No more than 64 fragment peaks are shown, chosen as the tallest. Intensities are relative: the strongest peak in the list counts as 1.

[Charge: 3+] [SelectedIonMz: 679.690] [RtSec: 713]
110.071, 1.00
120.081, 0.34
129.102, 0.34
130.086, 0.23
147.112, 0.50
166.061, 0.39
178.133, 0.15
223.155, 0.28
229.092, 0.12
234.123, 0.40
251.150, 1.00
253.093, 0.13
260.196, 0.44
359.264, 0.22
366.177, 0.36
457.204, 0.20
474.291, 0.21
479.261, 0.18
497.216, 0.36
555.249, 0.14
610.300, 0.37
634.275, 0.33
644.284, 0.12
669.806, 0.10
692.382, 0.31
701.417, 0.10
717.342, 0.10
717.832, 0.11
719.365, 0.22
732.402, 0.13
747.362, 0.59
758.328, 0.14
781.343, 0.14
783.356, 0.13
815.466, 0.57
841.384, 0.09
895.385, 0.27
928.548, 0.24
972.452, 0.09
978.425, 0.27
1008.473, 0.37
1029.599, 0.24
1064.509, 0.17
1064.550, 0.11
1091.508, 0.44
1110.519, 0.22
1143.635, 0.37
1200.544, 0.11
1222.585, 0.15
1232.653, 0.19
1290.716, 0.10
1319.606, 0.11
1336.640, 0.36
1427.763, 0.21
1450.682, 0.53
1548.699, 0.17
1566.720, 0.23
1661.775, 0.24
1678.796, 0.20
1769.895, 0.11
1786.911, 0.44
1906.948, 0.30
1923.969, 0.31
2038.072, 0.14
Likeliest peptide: LHDLMHFNTLNNIDVIK
How sure: 99%
Lower-ranked matches: none found
Molecular formula: C91H145N25O26S; Calculated mass: 2036.0513 Da; Share of listed intensity explained: 71%; Cleavages seen: 16 of 16; Neutral mass: 2036.048 Da
Ions assigned:
- imm H, 110.071
- imm F, 120.081
- y1-H2O, 129.102
- y1-NH3, 130.086
- y1, 147.112
- a2, 223.155
- NN internal, 229.092
- b2, 251.150
- HD internal, 253.093
- y2, 260.196
- y3, 359.264
- b3, 366.177
- NNID internal, 457.204
- y4, 474.291
- b4, 479.261
- HDLM internal, 497.216
- b5, 610.300
- y6, 701.417
- a6, 719.365
- b6, 747.362
- y7, 815.466
- y8, 928.548
- b8, 1008.473
- y9, 1029.599
- b9-H2O, 1091.508
- y10, 1143.635
- b11-NH3, 1319.606
- b11, 1336.640
- y12, 1427.763
- b12, 1450.682
- b14-NH3, 1661.775
- b14, 1678.796
- y15-NH3, 1769.895
- y15, 1786.911
- y16-NH3, 1906.948
- y16, 1923.969

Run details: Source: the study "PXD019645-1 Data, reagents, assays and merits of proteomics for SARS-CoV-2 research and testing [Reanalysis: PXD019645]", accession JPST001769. Digest: trypsin. Instrument of acquisition: Orbitrap Fusion Lumos.